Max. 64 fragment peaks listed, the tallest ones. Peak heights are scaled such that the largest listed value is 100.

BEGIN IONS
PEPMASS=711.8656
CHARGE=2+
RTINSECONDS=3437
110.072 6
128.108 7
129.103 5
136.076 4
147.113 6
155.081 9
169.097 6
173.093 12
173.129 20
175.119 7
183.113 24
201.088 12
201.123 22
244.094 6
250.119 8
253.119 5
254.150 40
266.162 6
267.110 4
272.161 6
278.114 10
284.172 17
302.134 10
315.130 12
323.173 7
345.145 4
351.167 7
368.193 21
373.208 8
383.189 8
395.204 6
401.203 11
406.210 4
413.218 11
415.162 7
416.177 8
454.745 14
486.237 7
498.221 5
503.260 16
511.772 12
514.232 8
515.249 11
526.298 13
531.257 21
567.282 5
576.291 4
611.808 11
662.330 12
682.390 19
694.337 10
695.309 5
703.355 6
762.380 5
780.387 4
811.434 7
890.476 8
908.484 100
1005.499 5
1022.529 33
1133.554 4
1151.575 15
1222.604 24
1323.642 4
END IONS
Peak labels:
y1	147.113
y2	284.172
y3	413.218
y4	526.298
y6	682.390
y7	811.434
y8	908.484
y8^2	454.745
y9	1022.529
y9^2	511.772
y10	1151.575
y10^2	576.291
y11	1222.604
y11^2	611.808
y12	1323.642
y12^2	662.330
b2	201.123
b3	272.161
b4	401.203
b5	515.249
y1-18	129.103
y2-18	266.162
y3-18	395.204
y8-18	890.476
y9-17	1005.499
y9-17^2	503.260
y10-18	1133.554
y10-18^2	567.282
b2-18	183.113
b3-18	254.150
b4-18	383.189
b5-17	498.221
a2	173.129
a4	373.208
precursor-17^2	703.355
int TA-18	155.081
int TA	173.093
int AE	201.088
int EN	244.094
int EH	267.110
int TAE	302.134
int AEN	315.130
int TAEN	416.177
imm(H)	110.072
Assignment: VTAENPEGVIEHK
P(correct): 99%
Alternative assignments: none
Modifications: none; Calculated monoisotopic mass: 1421.7151 Da; Share of listed intensity explained: 79%; Taxon: Homo sapiens; Precursor neutral mass: 1421.717 Da; Order taken from the database: G8-V9

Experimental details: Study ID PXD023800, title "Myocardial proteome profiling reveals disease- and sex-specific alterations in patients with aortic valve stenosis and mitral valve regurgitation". Source organism: Homo sapiens. Conditions of this sample: run type: pooled QC; method: Q Exactive HF-X, label-free data-dependent acquisition, unfractionated. Protein digestion was performed with trypsin. Precursors were fragmented using HCD.